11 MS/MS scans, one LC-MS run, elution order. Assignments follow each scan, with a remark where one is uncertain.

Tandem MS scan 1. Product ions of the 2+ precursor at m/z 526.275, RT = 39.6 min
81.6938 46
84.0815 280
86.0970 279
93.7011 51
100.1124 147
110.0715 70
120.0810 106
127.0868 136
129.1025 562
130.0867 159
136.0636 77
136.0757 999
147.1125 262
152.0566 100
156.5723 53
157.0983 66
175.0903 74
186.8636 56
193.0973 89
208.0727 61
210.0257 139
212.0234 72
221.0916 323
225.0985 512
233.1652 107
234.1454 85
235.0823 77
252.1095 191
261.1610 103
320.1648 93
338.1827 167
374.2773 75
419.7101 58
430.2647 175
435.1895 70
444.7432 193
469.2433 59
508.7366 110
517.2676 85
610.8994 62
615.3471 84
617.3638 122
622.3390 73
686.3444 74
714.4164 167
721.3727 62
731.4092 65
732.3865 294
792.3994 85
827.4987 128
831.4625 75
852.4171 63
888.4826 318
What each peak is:
mz,ion
147.11,y1 +K
374.28,y3 +KV
617.36,y5 +QN(+0.98)
732.39,y6 +D
831.46,y7 +V
888.48,y8 +G
444.74,y8^2+
221.09,b2 +YG
320.16,b3 +V
435.19,b4 +D
129.10,y1-18
130.09,y1-17
193.10,a2
517.27,precursor-18^2+
84.08,imm K-17
136.08,imm Y
Shortlist: {"YGVDQN(+0.98)KVK": 0.90, "YGVDQ(+0.98)NKVK": 0.10}
Explained intensity: 50%
Measured neutral mass: 1050.535 Da

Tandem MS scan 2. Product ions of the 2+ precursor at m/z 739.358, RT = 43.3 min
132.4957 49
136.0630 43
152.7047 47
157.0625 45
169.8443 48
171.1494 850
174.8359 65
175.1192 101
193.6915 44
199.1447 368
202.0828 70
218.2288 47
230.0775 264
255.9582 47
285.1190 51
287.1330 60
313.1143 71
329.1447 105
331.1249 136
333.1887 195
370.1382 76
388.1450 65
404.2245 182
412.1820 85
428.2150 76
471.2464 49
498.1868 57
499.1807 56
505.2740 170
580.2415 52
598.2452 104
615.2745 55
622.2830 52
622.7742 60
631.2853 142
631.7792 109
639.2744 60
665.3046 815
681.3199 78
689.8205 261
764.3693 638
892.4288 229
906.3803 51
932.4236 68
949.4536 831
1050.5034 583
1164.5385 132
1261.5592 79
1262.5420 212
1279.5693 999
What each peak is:
mz,ion
175.12,y1 +R
333.19,y3 +GT
404.22,y4 +A
505.27,y5 +T
665.30,y6 +C(+57.02)
764.37,y7 +V
892.43,y8 +Q
949.45,y9 +G
1050.50,y10 +T
1164.54,y11 +N
1279.57,y12 +N(+0.98)
689.82,y13^2+ +V
199.14,b2 +VV
428.22,b4 +N(+0.98)N
932.42,y9-17
1261.56,y12-18
1262.54,y12-17
631.29,y12-18^2+
631.78,y12-17^2+
171.15,a2
202.08,internal N(+0.98)N-28
230.08,internal N(+0.98)N
287.13,internal TGQ
313.11,internal N(+0.98)NT-18
329.14,internal VN(+0.98)N
331.12,internal N(+0.98)NT
388.15,internal N(+0.98)NTG
Shortlist: {"VVN(+0.98)NTGQVC(+57.02)TAGTR": 0.95}
Explained intensity: 86%
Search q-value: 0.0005
Measured neutral mass: 1476.701 Da

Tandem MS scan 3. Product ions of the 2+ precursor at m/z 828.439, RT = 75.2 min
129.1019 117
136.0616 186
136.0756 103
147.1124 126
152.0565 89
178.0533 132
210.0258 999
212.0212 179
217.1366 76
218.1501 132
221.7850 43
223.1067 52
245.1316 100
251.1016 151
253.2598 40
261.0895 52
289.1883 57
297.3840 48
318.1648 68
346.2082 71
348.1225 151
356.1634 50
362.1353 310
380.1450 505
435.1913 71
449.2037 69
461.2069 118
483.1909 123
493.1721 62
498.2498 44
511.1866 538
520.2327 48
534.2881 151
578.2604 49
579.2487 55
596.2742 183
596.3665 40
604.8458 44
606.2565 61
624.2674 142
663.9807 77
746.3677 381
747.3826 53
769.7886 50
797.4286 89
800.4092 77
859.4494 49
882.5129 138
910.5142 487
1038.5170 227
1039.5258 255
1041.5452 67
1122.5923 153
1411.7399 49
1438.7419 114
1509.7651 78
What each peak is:
mz,ion
147.11,y1 +K
218.15,y2 +A
289.19,y3 +A
346.21,y4 +G
534.29,y6 +ST
746.37,y8 +PN(+0.98)
859.45,y9 +I
797.43,b8
910.51,b9 +I
1122.59,b11 +PN(+0.98)
1438.74,b15
1509.77,b16 +A
129.10,y1-18
882.51,a9
Shortlist: {"ARAAAENIIPN(+0.98)STGAAK": 0.90}
Explained intensity: 27%
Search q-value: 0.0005
Measured neutral mass: 1654.863 Da

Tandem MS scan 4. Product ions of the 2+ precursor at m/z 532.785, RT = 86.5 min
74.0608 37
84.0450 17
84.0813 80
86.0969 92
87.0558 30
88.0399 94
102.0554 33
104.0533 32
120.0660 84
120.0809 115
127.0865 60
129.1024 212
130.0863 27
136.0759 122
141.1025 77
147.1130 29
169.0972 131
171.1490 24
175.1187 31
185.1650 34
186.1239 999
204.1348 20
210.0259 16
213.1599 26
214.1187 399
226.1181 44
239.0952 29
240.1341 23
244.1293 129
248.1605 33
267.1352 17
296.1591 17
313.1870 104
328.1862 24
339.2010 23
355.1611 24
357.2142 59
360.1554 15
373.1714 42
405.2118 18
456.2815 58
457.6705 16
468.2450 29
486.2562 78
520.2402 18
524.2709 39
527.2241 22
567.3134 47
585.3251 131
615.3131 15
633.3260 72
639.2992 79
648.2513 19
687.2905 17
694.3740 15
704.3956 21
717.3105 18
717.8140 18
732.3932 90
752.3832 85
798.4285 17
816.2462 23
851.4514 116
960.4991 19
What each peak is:
mz,ion
120.07,y1 +T
267.14,y2 +F
524.27,y4 +KE
639.30,y5 +D
752.38,y6 +L
851.45,y7 +V
214.12,b2 +NV
313.19,b3 +V
798.43,b7
102.06,y1-18
296.16,b3-17
87.06,a1
186.12,a2
185.17,internal VL-28
213.16,internal VL
244.13,internal DK
328.19,internal VLD
355.16,internal DKE-18
357.21,internal LDK
373.17,internal DKE
405.21,internal KEF
456.28,internal VLDK
486.26,internal LDKE
520.24,internal DKEF
74.06,imm T
84.05,imm E-18
84.08,imm K-17
86.10,imm L/I
88.04,imm D
120.08,imm F
Shortlist: {"NVVLDKEFT": 0.99}
Explained intensity: 66%
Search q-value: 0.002
Measured neutral mass: 1063.555 Da

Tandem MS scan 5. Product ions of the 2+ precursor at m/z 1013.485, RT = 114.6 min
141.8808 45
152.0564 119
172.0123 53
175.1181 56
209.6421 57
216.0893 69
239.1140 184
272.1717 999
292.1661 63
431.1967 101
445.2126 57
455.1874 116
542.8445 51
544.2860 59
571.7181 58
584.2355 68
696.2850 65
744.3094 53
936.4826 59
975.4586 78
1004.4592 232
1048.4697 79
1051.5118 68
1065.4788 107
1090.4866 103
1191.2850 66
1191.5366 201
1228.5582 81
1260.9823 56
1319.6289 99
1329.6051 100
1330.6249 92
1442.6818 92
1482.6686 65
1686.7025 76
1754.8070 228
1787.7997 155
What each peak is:
mz,ion
175.12,y1 +R
272.17,y2 +P
975.46,y9
1090.49,y10 +D
1191.54,y11 +T
1319.63,y12 +K
1482.67,y13 +Y
445.21,b4
544.29,b5 +V
936.48,b8 +YKT
1051.51,b9 +D
1754.81,b16
1004.46,precursor-18^2+
292.17,internal YK
431.20,internal ICDV
Shortlist: {"LICDVYKTDGTPFEGDPR": 0.90}
Explained intensity: 57%
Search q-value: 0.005
Measured neutral mass: 2024.955 Da

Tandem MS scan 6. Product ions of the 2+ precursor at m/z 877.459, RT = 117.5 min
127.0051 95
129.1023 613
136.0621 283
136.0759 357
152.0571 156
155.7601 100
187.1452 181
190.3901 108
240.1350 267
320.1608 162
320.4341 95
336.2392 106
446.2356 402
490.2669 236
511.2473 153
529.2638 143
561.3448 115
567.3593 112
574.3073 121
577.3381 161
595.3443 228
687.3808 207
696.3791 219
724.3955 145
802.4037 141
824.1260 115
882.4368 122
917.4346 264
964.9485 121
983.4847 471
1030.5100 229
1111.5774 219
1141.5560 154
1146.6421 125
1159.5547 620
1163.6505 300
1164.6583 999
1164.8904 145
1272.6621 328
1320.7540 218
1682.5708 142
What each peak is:
mz,ion
696.38,y6
882.44,y8 +AD
983.48,y9 +T
1111.58,y10 +K
529.26,b6
136.08,imm Y
Shortlist: {"GLADTALKTADSGYLTR at M+1": 0.85}
Explained intensity: 16%
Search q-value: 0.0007
Measured neutral mass: 1752.903 Da (M+1 peak)

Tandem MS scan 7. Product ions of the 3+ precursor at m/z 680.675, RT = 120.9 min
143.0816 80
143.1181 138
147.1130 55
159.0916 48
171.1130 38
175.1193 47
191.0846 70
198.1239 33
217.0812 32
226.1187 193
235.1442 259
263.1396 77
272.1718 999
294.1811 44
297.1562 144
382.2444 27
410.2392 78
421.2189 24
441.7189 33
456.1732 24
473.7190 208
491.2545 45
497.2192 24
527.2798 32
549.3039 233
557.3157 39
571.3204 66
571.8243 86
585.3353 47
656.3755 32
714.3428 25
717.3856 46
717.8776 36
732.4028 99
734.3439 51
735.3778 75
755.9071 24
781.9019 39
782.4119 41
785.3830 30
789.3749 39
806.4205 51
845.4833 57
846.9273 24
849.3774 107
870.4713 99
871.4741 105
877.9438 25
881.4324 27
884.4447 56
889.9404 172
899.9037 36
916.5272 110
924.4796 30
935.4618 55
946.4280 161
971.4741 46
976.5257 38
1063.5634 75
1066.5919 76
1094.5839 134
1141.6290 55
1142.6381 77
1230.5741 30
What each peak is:
mz,ion
147.11,y1 +K
734.34,y7
849.38,y8 +N(+0.98)
946.43,y9 +P
473.72,y9^2+
755.91,y14^2+
877.94,y16^2+ +DE
935.46,y17^2+ +D
171.11,b2 +GL
785.38,b7
884.44,b8 +V
491.25,b9^2+ +P
1094.58,b10 +L
143.12,a2
1066.59,a10
456.17,internal PN(+0.98)GGE
Shortlist: {"GLDDEVRVPLPN(+0.98)GGEMNVK": 0.95}
Explained intensity: 23%
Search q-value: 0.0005
Measured neutral mass: 2039.003 Da

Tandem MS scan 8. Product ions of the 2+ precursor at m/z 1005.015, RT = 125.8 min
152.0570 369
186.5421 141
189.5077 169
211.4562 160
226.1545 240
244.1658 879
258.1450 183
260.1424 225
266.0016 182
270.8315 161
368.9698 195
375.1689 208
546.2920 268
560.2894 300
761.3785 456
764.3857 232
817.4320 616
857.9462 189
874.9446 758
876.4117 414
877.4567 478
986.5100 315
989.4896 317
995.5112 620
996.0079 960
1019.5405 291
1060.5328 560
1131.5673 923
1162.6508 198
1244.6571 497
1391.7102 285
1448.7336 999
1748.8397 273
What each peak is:
mz,ion
244.17,y2 +PK
546.29,y6
761.38,y8 +QS
876.41,y9 +D
989.49,y10 +L
1060.53,y11 +A
1131.57,y12 +A
1244.66,y13 +I
1391.71,y14 +F
1448.73,y15 +G
817.43,y17^2+ +GK
874.94,y18^2+ +N(+0.98)
260.14,b2 +MK
375.17,b3 +N(+0.98)
560.29,b5 +GK
764.39,b7 +GF
877.46,b8 +I
1019.54,b10 +AA
226.15,y2-18
995.51,precursor-18^2+
996.01,precursor-17^2+
Shortlist: {"MKN(+0.98)GKGFIAALDQSGGSTPK at M+1": 0.90}
Explained intensity: 81%
Measured neutral mass: 2008.015 Da (M+1 peak)

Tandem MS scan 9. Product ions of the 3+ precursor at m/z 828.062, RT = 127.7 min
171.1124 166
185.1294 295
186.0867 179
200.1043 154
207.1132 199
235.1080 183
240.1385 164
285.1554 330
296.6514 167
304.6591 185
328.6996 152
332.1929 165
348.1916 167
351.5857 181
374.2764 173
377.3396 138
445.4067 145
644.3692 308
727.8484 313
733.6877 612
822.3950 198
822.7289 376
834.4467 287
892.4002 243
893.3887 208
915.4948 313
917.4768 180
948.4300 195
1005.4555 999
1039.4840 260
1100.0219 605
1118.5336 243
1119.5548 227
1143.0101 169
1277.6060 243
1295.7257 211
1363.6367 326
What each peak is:
mz,ion
374.28,y3 +KVK
948.43,y8
1005.46,y9 +G
1118.53,y10 +I
917.48,b8-17
822.40,precursor-17^3+
348.19,internal YIA
822.73,precursor-17^3+ M+1
Shortlist: {"KMLYIAN(+0.98)VGEDEIGDDDNDKVK": 0.35, "KMLYIANVGEDEIGDDDNDKVK at M+1": 0.25}
Measured neutral mass: 2481.164 Da

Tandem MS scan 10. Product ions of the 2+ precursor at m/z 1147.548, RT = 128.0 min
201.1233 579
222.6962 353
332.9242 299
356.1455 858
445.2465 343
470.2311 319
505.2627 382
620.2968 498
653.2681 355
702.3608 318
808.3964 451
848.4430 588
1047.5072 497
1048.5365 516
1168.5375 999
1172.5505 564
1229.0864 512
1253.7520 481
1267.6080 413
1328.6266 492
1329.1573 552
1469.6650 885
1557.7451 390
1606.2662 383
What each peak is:
mz,ion
505.26,y5
620.30,y6 +N(+0.98)
1168.54,y10
1267.61,y11 +V
1469.67,y13 +MA
470.23,b5
201.12,y2-17
808.40,b8-17
Shortlist: {"ANLGNQNIMAVAWYQN(+0.98)SAEAK": 0.90}
Explained intensity: 38%
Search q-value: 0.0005
Measured neutral mass: 2293.081 Da

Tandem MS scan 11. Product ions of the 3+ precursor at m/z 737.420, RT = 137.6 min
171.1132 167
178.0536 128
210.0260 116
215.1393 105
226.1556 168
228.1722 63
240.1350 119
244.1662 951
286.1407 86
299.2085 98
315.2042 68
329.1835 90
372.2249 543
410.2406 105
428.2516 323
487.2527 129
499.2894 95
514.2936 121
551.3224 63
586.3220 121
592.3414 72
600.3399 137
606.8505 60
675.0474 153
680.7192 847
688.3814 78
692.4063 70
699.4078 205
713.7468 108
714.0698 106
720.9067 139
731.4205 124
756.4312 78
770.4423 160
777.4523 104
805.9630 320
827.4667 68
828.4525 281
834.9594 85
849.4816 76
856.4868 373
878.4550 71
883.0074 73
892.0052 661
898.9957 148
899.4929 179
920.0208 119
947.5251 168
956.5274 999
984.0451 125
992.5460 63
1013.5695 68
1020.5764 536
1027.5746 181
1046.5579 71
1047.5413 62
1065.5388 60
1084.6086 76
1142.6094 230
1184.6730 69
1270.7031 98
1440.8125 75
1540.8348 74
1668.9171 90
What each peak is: no assignments
Shortlist: no reliable match
Measured neutral mass: 2209.238 Da

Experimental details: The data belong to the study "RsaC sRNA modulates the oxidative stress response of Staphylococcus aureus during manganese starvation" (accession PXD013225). The sample under study is from Staphylococcus aureus. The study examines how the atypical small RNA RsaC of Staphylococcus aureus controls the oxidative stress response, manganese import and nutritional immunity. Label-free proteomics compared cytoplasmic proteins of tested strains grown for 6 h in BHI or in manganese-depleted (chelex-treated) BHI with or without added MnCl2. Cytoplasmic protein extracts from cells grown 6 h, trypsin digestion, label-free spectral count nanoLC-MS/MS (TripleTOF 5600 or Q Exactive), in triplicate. Sample conditions: material: cytoplasmic proteins; method: label-free nanoLC-MS/MS. The proteins underwent trypsin digestion.